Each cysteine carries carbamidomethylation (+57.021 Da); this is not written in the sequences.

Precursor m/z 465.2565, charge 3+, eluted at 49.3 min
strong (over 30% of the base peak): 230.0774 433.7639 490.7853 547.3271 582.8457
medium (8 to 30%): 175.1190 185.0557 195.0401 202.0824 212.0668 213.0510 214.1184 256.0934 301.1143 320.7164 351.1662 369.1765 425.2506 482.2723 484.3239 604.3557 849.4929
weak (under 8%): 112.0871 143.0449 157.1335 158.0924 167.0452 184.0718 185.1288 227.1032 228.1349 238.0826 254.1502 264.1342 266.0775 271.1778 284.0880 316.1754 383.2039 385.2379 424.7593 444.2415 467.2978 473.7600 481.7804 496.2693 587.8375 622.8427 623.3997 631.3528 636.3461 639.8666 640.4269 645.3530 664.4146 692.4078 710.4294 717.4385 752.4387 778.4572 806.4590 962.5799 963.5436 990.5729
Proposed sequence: DNALNPERPVLR [99%]
Mods: none
Chemical formula: C59H100N20O19
Calculated mass: 1392.7474 Da
Precursor error: +0.2 ppm
Neutral mass: 1392.748 Da
Stretches of unproven order: P9-L11
Identified fragments: 112.0871 imm R-NH3 | 157.1335 int. AL-CO | 158.0924 y1-NH3 | 175.1190 y1 | 185.1288 int. AL | 202.0824 a2 | 212.0668 b2-H2O | 213.0510 b2-NH3 | 227.1032 int. PE | 228.1349 int. LN | 230.0774 b2 | 271.1778 y2-NH3 | 284.0880 b3-NH3 | 301.1143 b3 | 320.7164 y5++ | 383.2039 int. PER | 385.2379 y6++ | 424.7593 y7-H2O++ | 425.2506 y7-NH3++ | 433.7639 y7++ | 467.2978 y4-NH3 | 481.7804 y8-H2O++ | 482.2723 y8-NH3++ | 484.3239 y4 | 490.7853 y8++ | 547.3271 y9++ | 582.8457 y10++ | 623.3997 y5-NH3 | 631.3528 y11-NH3++ | 639.8666 y11++ | 640.4269 y5 | 692.4078 int. PERPVL | 752.4387 y6-NH3 | 849.4929 y7-NH3 | 963.5436 y8-NH3

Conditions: The proteins had been digested by trypsin. Mass spectrometer Orbitrap Exploris 480, fragmentation HCD.